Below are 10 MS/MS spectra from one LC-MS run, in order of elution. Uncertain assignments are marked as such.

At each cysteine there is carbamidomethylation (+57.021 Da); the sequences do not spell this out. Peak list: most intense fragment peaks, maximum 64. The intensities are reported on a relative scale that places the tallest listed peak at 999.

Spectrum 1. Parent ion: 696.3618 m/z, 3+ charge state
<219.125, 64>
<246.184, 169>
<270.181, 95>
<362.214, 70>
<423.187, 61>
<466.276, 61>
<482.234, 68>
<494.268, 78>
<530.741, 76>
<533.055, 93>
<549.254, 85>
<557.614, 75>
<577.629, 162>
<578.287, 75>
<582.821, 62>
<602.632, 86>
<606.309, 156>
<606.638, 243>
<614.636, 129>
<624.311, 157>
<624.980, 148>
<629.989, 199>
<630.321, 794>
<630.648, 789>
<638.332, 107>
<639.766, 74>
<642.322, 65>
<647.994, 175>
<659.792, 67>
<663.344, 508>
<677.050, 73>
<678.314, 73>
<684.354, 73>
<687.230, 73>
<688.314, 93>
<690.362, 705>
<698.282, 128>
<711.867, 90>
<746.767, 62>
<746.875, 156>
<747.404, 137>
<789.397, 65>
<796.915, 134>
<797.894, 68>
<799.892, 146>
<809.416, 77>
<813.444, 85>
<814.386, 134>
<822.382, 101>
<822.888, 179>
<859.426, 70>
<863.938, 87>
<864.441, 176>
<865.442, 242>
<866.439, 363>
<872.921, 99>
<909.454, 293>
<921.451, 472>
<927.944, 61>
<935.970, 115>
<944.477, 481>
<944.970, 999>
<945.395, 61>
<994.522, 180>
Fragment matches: 246.18 -> y2, 746.88 -> y12²⁺, 909.45 -> y15²⁺, 606.64 -> y15³⁺, 944.97 -> y16²⁺, 663.34 -> y17³⁺, 270.18 -> b3, 494.27 -> b5, 799.89 -> b14²⁺, 863.94 -> b15²⁺, 921.45 -> b16²⁺, 935.97 -> y16-H2O²⁺, 466.28 -> a5, 690.36 -> precursor-H2O³⁺, 864.44 -> b15²⁺ isotope
Assignment: VVASHTAIFREEEEKN(deam)VK
Certainty: leaning

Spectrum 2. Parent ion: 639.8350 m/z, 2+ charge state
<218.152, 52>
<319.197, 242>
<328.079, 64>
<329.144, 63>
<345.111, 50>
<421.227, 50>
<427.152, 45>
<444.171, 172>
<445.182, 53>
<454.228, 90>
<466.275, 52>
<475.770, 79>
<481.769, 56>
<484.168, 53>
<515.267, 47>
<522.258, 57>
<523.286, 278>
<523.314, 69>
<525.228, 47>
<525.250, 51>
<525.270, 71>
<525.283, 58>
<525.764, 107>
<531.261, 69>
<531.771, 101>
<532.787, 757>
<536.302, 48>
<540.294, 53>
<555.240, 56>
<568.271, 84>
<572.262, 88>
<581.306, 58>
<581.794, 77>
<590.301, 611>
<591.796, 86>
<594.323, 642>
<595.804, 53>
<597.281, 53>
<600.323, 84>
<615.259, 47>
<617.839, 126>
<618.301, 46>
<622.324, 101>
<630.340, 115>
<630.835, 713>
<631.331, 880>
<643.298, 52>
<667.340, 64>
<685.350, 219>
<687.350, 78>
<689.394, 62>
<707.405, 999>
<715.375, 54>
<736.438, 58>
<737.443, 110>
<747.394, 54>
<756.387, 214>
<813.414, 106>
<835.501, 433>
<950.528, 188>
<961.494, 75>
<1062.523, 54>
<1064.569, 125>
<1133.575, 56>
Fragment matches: 218.15 -> y2, 319.20 -> y3, 523.29 -> y5, 594.32 -> y6, 707.41 -> y7, 835.50 -> y8, 950.53 -> y9, 475.77 -> y9²⁺, 1064.57 -> y10, 532.79 -> y10²⁺, 590.30 -> y11²⁺, 329.14 -> b3, 444.17 -> b4, 572.26 -> b5, 685.35 -> b6, 756.39 -> b7, 813.41 -> b8, 531.26 -> b10²⁺, 689.39 -> y7-H2O, 581.79 -> y11-NH3²⁺, 555.24 -> b5-NH3, 667.34 -> b6-H2O, 522.26 -> b10-H2O²⁺, 630.84 -> precursor-H2O²⁺, 631.33 -> precursor-NH3²⁺
Assignment: VN(deam)NDKLAGFTAK
Certainty: confident

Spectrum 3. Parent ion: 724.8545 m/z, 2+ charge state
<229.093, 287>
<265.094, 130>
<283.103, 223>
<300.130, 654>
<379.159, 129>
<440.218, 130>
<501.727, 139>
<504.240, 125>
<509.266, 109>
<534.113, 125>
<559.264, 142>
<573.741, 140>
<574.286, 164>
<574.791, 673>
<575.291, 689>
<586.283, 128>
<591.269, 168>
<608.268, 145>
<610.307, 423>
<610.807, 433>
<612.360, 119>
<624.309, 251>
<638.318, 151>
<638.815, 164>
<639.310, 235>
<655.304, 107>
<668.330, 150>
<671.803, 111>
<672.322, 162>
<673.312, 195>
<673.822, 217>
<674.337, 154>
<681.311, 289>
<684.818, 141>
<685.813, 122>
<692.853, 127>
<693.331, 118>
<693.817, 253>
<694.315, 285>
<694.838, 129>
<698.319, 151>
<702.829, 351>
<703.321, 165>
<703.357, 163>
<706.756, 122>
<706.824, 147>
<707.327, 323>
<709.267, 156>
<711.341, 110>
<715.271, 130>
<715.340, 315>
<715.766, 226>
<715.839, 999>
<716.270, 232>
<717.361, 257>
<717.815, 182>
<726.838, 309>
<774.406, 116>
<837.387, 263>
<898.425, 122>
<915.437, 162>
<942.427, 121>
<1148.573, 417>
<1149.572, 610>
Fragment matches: 586.28 -> y4, 837.39 -> y6, 1148.57 -> y9, 574.79 -> y9²⁺, 610.31 -> y10²⁺, 229.09 -> b2, 300.13 -> b3, 283.10 -> b3-NH3, 715.34 -> precursor-H2O²⁺, 715.84 -> precursor-NH3²⁺, 575.29 -> y9²⁺ isotope, 610.81 -> y10²⁺ isotope, 1149.57 -> y9 isotope
Assignment: NNAPTINHFYEK at M+1
Certainty: tentative

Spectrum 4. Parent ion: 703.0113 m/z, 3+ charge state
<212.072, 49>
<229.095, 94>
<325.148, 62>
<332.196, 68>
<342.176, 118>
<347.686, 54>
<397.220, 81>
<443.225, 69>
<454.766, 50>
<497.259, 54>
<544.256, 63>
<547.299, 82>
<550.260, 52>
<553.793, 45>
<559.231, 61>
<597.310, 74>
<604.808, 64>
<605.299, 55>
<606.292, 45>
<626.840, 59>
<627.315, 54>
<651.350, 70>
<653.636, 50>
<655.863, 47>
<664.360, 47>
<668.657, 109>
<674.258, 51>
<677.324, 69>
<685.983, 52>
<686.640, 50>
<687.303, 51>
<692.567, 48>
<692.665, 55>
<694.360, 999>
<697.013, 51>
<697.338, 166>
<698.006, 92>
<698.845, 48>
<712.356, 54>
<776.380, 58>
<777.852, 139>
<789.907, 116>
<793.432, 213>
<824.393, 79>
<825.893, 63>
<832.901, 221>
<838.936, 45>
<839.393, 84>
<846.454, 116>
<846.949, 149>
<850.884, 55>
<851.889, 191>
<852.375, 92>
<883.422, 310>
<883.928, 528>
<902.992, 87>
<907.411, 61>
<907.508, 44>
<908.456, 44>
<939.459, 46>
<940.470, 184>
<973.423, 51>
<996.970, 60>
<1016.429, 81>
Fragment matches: 332.20 -> y3, 597.31 -> y5, 694.36 -> y6, 347.69 -> y6²⁺, 793.43 -> y7, 397.22 -> y7²⁺, 832.90 -> y14²⁺, 883.42 -> y15²⁺, 229.10 -> b2, 342.18 -> b3, 443.23 -> b4, 824.39 -> b14²⁺, 677.32 -> y6-NH3, 325.15 -> b3-NH3, 697.01 -> precursor-H2O³⁺, 697.34 -> precursor-NH3³⁺, 883.93 -> y15²⁺ isotope
Assignment: NNLTN(deam)QDVDWLVPHQANK
Certainty: tentative
Not ruled out: NNLTNQ(deam)DVDWLVPHQANK (doubtful)

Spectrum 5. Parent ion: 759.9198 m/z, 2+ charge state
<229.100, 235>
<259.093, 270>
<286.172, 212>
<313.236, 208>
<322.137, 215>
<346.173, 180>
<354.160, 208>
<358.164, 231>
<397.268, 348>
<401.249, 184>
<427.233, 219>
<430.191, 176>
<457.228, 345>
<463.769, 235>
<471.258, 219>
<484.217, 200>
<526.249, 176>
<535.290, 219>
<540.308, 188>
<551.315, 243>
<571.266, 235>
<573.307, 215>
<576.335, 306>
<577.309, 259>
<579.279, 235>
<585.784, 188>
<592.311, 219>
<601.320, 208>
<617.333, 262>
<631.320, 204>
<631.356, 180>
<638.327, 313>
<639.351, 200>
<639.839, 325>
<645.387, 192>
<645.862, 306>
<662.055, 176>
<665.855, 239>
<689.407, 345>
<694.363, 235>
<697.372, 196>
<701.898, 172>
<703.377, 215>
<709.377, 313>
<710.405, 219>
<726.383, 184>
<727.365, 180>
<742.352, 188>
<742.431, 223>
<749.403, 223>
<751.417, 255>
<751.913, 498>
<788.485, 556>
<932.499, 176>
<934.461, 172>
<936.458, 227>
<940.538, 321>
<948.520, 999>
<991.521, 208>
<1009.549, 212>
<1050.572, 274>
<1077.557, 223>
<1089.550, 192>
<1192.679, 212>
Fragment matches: 948.52 -> y8, 358.16 -> b3, 457.23 -> b4, 742.35 -> b7
Assignment: VEEVIGDFVNLKR at M+1
Certainty: tentative

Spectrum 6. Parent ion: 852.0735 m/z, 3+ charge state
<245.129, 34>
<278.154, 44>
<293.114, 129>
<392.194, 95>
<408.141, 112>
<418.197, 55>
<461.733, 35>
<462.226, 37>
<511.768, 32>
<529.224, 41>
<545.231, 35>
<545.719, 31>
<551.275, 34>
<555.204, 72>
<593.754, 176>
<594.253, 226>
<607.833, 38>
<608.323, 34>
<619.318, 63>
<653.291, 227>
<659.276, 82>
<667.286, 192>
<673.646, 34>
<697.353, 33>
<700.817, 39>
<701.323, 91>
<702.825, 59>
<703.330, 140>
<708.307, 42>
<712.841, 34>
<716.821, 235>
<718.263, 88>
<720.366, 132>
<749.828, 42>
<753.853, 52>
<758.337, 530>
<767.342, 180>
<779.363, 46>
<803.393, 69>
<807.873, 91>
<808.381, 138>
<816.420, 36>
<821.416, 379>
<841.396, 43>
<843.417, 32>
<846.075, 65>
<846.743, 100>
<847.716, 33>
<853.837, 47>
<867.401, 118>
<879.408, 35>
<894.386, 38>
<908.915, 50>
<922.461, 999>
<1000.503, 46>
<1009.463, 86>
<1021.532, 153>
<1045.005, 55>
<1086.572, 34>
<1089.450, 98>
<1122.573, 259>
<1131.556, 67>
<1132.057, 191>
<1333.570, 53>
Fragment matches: 278.15 -> y2, 392.19 -> y3, 619.32 -> y5, 720.37 -> y6, 821.42 -> y7, 922.46 -> y8, 461.73 -> y8²⁺, 1021.53 -> y9, 1122.57 -> y10, 1000.50 -> y17²⁺, 1131.56 -> y19²⁺, 293.11 -> b2, 408.14 -> b3, 555.20 -> b4, 718.26 -> b5, 1089.45 -> b8, 545.23 -> b8²⁺, 593.75 -> b9²⁺, 1333.57 -> b10, 667.29 -> b10²⁺, 716.82 -> b11²⁺, 767.34 -> b12²⁺, 867.40 -> b14²⁺, 703.33 -> y6-NH3, 803.39 -> y7-H2O, 708.31 -> b11-NH3²⁺, 758.34 -> b12-H2O²⁺, 807.87 -> b13-H2O²⁺, 908.92 -> b15-H2O²⁺, 846.08 -> precursor-H2O³⁺, 245.13 -> int(PF), 594.25 -> b9²⁺ isotope, 808.38 -> b13-H2O²⁺ isotope
Assignment: YEDFYKNEPFVTVTTTNINMK
Certainty: leaning

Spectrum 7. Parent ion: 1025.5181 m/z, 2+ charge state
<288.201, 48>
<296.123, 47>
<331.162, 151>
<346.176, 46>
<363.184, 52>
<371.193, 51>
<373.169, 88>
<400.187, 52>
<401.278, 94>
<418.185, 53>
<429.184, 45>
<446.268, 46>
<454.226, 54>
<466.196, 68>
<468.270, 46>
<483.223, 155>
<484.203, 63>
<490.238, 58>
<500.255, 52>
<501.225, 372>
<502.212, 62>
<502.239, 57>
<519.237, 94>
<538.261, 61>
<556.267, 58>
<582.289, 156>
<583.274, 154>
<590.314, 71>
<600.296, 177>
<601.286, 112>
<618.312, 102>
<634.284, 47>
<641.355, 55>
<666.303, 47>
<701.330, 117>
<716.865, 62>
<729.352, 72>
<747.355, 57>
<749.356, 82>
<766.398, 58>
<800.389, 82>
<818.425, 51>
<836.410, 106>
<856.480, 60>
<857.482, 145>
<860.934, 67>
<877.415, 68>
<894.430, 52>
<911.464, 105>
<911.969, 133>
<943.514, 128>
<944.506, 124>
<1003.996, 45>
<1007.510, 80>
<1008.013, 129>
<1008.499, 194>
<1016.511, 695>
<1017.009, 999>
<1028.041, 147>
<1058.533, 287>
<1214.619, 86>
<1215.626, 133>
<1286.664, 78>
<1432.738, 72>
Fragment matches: 288.20 -> y2, 856.48 -> y7, 943.51 -> y8, 1058.53 -> y9, 1214.62 -> y11, 1432.74 -> y13, 716.87 -> y13²⁺, 766.40 -> y14²⁺, 331.16 -> b3, 418.19 -> b4, 519.24 -> b5, 618.31 -> b6, 836.41 -> b8, 501.23 -> b5-H2O, 502.21 -> b5-NH3, 600.30 -> b6-H2O, 601.29 -> b6-NH3, 747.36 -> b7-H2O, 590.31 -> a6, 1016.51 -> precursor-H2O²⁺, 1017.01 -> precursor-NH3²⁺
Assignment: QTTSTVFAGVDSGFNHLIR
Certainty: confident

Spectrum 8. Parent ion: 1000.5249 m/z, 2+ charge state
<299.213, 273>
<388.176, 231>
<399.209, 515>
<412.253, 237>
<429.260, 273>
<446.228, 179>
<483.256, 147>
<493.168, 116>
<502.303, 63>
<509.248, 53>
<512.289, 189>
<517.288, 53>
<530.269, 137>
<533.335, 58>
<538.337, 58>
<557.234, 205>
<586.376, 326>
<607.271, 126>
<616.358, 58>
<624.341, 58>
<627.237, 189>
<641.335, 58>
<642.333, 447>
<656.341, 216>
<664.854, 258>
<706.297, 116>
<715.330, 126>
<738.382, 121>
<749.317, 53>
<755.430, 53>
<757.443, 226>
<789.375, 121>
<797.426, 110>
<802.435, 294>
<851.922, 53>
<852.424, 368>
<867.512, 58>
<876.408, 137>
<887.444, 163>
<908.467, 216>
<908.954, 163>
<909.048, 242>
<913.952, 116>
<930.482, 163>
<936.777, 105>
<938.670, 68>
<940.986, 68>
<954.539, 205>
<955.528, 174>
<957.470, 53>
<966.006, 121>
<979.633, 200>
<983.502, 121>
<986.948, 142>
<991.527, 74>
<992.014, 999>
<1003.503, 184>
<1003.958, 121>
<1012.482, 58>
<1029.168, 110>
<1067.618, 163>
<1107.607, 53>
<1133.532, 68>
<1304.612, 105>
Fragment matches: 399.21 -> y3, 512.29 -> y4, 641.34 -> y5, 867.51 -> y7, 954.54 -> y8, 1067.62 -> y9, 851.92 -> y15²⁺, 908.47 -> y16²⁺, 412.25 -> b4, 789.38 -> b7, 876.41 -> b8, 1133.53 -> b11, 1107.61 -> y10-NH3, 656.34 -> b6-H2O, 991.53 -> precursor-H2O²⁺, 992.01 -> precursor-NH3²⁺
Assignment: AILNFN(deam)DSGLSILEISHR
Certainty: fairly confident
Not ruled out: AILN(deam)FNDSGLSILEISHR (doubtful)

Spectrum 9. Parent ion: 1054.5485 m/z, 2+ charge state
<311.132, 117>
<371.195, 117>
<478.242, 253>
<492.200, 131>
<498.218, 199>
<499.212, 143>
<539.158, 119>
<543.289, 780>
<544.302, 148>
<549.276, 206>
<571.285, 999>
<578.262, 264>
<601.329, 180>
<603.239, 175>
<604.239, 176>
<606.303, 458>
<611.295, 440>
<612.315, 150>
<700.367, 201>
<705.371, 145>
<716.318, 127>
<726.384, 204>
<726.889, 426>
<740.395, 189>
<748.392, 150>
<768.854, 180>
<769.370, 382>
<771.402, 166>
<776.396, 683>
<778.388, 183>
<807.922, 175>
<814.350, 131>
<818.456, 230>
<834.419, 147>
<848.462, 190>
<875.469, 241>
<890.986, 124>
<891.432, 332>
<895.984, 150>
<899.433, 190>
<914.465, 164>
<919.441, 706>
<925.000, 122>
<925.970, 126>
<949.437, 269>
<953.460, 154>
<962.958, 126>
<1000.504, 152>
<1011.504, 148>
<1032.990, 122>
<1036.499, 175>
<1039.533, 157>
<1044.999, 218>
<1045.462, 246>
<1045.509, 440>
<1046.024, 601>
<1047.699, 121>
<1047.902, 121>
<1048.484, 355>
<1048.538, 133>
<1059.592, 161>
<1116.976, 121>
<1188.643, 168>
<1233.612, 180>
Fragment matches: 578.26 -> y5, 919.44 -> y8, 1048.48 -> y9, 776.40 -> b7, 875.47 -> b8, 1059.59 -> b10, 1188.64 -> b11, 1045.51 -> precursor-NH3²⁺
Assignment: LFVEGMVVAIEPMINMGTR at M+1
Certainty: doubtful

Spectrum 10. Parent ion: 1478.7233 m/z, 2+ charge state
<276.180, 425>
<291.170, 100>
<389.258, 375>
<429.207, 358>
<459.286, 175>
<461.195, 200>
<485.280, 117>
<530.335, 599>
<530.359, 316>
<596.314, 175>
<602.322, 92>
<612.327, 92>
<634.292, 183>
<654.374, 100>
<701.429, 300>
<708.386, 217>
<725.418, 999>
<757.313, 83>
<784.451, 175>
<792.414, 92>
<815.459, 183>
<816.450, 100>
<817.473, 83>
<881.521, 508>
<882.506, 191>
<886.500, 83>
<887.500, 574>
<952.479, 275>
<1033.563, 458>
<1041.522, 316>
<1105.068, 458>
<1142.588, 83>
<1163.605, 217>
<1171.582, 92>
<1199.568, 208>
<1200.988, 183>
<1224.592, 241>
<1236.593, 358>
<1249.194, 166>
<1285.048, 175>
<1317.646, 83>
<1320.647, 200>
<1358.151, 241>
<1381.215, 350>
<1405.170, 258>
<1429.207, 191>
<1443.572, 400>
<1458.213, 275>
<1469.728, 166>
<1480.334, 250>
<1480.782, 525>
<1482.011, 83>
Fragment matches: 459.29 -> y5, 530.34 -> y6, 815.46 -> y9, 886.50 -> y10, 1033.56 -> y11, 612.33 -> b5, 725.42 -> b6, 881.52 -> b8, 1041.52 -> b9, 1317.65 -> b11, 708.39 -> b6-NH3, 887.50 -> y10 isotope
Assignment: LQLEQLGVCEFMEQSEFADGIAALAGK at M+2
Certainty: fairly confident

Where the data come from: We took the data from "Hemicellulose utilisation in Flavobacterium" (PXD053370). The sample was taken from Flavobacterium sp. F52. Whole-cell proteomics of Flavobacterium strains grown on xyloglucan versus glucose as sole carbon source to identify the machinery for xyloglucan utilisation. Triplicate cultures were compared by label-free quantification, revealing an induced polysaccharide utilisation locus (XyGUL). The sample: material: whole cells; medium: minimal A medium with glucose. Enzyme used for proteolysis: trypsin. Instrument used: Orbitrap Fusion.